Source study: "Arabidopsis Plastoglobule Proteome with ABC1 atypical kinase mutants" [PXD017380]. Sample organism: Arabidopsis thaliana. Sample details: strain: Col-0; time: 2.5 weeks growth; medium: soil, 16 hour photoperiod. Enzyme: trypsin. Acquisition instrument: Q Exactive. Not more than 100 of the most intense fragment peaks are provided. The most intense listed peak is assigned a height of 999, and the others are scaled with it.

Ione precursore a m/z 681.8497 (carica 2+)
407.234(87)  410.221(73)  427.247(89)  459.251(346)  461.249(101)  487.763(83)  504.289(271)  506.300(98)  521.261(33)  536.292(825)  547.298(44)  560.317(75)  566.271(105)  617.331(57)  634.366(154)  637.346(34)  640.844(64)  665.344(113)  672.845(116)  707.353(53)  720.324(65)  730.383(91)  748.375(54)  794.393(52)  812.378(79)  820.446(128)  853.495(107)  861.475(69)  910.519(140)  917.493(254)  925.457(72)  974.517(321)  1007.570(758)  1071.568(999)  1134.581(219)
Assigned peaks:
407.234 → y3 +M[Oxidation]LK
506.300 → y4 +V
634.366 → y5 +Q
820.446 → y6 +W
917.493 → y7 +P
459.251 → y7²⁺
974.517 → y8 +G
487.763 → y8²⁺
1071.568 → y9 +P
536.292 → y9²⁺
617.331 → y5-NH3
853.495 → y7-CH4SO
910.519 → y8-CH4SO
1007.570 → y9-CH4SO
504.289 → y9-CH4SO²⁺
672.845 → parent-H2O²⁺
566.271 → internal PGPWQ
665.344 → internal PGPWQV
Interpretation: QYPGPWQVM[Oxidation]LK, probability 0.99
Mods: oxidation on M9 | Formula: C64H95N15O16S | Error: +3.4 ppm | Explained intensity: 80% | Cleavages seen: 7 of 10 | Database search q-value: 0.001 | Measured neutral mass: 1361.685 Da | Stretches of unproven order: Q1-Y2, M9-K11